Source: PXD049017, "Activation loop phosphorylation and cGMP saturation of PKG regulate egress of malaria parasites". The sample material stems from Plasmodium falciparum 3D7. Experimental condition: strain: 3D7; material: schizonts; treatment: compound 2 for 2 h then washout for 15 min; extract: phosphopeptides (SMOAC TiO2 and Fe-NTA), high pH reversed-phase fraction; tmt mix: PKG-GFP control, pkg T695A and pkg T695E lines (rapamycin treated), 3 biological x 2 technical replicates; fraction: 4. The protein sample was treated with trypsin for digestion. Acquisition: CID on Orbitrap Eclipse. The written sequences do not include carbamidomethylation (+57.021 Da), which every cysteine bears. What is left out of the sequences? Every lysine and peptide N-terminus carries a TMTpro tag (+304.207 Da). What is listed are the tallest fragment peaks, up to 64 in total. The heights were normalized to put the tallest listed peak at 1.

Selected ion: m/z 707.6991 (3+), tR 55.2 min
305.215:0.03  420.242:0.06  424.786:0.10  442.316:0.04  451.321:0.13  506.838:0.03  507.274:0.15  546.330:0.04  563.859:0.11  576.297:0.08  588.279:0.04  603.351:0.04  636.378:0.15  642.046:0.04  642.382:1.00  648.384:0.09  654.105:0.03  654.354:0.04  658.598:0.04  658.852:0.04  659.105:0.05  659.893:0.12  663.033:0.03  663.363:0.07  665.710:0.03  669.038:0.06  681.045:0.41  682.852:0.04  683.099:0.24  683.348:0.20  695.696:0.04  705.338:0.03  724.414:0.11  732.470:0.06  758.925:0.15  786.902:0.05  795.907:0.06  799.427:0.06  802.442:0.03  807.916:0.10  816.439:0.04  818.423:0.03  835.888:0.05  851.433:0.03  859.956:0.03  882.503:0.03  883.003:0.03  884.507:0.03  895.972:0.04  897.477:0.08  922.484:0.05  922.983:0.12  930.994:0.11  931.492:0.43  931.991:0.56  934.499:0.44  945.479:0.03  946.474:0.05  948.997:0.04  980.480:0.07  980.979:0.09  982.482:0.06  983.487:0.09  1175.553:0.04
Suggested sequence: DLNS(+79.97)T(+79.97)NEKK, probability 90%
Error: +0.8 ppm
Share of listed intensity explained: 8%
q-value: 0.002
Protein: EF-hand calcium-binding domain-containing protein, putative (PF3D7_1025000, Q8IJF4)
Protein positions: 410-418
Taxon: Plasmodium falciparum
Observed mass: 2120.075 Da
Stretches of unproven order: L2-T5
Peak assignments:
305.215 → tag ion
420.242 → b1
442.316 → y2(2+)
451.321 → y1
506.838 → y3(2+)
563.859 → y4(2+)
786.902 → b8-98(2+)
802.442 → y8-98(2+)
835.888 → b8(2+)
851.433 → y8(2+)